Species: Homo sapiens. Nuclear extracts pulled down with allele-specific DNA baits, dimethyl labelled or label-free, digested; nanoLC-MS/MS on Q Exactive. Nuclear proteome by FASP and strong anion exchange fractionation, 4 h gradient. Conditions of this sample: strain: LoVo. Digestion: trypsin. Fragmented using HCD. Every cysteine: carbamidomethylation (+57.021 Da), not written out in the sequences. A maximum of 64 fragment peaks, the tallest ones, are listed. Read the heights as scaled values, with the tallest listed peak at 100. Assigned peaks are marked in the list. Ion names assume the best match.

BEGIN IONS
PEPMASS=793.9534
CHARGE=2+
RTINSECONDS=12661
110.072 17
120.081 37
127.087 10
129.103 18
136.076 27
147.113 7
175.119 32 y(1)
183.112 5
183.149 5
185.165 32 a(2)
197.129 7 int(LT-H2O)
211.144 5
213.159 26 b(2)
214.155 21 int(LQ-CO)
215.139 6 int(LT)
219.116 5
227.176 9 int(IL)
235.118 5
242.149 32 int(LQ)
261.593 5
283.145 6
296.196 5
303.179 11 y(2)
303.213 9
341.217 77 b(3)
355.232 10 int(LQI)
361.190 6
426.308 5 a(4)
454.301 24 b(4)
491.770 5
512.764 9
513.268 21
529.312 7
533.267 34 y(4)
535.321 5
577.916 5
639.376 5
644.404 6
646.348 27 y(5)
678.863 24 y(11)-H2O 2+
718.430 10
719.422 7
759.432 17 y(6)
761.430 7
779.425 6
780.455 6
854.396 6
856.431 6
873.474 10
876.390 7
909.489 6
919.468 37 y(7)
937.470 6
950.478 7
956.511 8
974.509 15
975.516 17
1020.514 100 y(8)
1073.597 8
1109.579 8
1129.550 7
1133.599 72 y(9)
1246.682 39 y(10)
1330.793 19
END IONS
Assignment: VLQILTCILTEQR
Est. probability: 99%
Modifications: only the fixed ones; Calculated monoisotopic mass: 1585.8862 Da; Mass error: +3.8 ppm; Source protein: DENN domain-containing protein 3 (DENND3, A2RUS2); Species: Homo sapiens